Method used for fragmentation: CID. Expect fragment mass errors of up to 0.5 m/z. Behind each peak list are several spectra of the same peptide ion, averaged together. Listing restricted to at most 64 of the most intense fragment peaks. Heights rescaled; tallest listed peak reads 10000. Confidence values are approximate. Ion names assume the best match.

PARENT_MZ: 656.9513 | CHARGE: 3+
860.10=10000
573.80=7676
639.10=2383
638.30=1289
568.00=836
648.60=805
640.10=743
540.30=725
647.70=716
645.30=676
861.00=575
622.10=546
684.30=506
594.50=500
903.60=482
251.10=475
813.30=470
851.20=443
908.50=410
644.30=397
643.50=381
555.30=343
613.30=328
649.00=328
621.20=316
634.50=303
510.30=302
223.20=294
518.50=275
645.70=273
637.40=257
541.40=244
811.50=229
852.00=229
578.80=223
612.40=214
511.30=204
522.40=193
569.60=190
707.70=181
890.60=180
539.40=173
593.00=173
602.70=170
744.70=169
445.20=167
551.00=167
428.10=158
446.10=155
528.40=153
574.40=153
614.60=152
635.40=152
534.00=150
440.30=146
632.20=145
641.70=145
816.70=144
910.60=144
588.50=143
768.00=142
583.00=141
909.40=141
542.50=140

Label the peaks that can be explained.
223.20  a2
251.10  b2
555.30  y4
568.00  y15-H2O+++ or y15-NH3+++
573.80  y15+++
578.80  b11++
643.50  b12++
648.60  y11++
684.30  y5
811.50  y14++
813.30  y6
860.10  y15++
903.60  y16++
908.50  y7-H2O
909.40  y7-H2O isotope

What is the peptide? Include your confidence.
YSPSTHPSEGLEENYCR
Match probability: 0.99

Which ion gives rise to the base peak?
m/z 860.10 is labelled y15++, which refers to the last 15 residues (PSTHPSEGLEENYCR), charge 2+.

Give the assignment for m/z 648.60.
You are looking at y11++ at m/z 648.60, which corresponds to the last 11 residues (PSEGLEENYCR), charge 2+.

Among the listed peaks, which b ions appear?
b2, b11 and b12.

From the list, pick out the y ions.
y4, y5, y6, y11, y14, y15 and y16.